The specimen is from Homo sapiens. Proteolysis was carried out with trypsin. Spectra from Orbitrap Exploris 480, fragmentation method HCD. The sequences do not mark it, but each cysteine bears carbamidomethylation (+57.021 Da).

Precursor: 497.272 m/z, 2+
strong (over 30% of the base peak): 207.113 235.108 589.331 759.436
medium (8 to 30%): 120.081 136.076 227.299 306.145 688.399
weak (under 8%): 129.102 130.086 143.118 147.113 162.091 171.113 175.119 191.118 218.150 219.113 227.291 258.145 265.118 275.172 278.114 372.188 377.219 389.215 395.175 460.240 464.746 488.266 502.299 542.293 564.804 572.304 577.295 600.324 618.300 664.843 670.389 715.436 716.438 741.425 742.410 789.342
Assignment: SFAVSLNGAK (0.99)
Mods: none; Molecular formula: C44H72N12O14; Share of listed intensity explained: 88%; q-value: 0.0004; Source protein: Filamin-A (FLNA, P21333); Protein positions: 2352-2361; Species: Homo sapiens
Ion assignments:
120.081,imm(F)
129.102,y1-18
130.086,y1-17
143.118,internal-AV-28
147.113,y1
171.113,internal-AV
191.118,internal-FA-28
207.113,a2
218.150,y2
219.113,internal-FA
235.108,b2
258.145,y3-17
275.172,y3
306.145,b3
372.188,y4-17
389.215,y4
488.266,prec-18^2
502.299,y5
572.304,y6-17
589.331,y6
670.389,y7-18
688.399,y7
741.425,y8-18
742.410,y8-17
759.436,y8